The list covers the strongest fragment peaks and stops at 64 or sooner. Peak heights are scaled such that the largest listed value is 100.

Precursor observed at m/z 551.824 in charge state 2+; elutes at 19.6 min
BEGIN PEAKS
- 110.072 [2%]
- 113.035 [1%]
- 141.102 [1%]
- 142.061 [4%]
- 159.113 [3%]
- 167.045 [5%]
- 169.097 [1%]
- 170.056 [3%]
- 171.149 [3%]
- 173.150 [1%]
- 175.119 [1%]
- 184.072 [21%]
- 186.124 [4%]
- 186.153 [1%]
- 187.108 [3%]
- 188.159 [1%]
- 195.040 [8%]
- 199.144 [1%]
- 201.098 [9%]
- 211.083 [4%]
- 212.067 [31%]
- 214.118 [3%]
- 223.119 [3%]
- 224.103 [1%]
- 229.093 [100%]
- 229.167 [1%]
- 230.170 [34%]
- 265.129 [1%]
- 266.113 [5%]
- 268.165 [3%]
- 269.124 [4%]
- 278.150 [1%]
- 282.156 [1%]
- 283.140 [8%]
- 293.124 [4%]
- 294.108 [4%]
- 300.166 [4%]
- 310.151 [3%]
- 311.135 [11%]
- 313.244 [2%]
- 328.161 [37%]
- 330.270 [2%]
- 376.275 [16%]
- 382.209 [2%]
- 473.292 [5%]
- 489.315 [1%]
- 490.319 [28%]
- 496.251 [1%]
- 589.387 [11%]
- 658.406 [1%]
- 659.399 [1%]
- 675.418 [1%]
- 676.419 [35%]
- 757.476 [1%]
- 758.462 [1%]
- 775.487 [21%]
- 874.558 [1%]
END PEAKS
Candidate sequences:
1. NNVVSVNK[+229.1629] (99%)
Elemental formula: C44[13C]4H84N13[15N]O15
Explained intensity: 80%
Cleavages seen: 6 of 7
Protein: Transforming growth factor-beta-induced protein ig-h3 (TGFBI, Q15582)
Position in protein: 603-610
Order not shown by the fragments: none
Fragment annotation:
* 159.11 = int(VS-CO)
* 169.10 = int(VS-H2O)
* 171.15 = int(VV-CO)
* 186.12 = int(NV-CO)
* 187.11 = int(VS)
* 199.14 = int(VV)
* 201.10 = a2
* 211.08 = b2-H2O
* 212.07 = b2-NH3
* 214.12 = int(NV)
* 229.09 = b2
* 230.17 = tag ion
* 300.17 = a3
* 310.15 = b3-H2O
* 311.14 = b3-NH3
* 328.16 = b3
* 376.28 = y1
* 473.29 = y2-NH3
* 490.32 = y2
* 496.25 = b5-H2O
* 589.39 = y3
* 658.41 = y4-H2O
* 676.42 = y4
* 757.48 = y5-H2O
* 758.46 = y5-NH3
* 775.49 = y5
* 874.56 = y6

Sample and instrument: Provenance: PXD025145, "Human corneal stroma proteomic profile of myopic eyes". Sample organism: Homo sapiens. Sample details: run type: fraction series; material: corneal stroma tissue (surgical lenticule); clinical group: myopia; tmt channels: low myopia (3 pools) and high myopia (3 pools); fraction: fraction 2. Peptides were generated by digestion with trypsin. The instrument in this experiment was Q Exactive; ions were fragmented by HCD.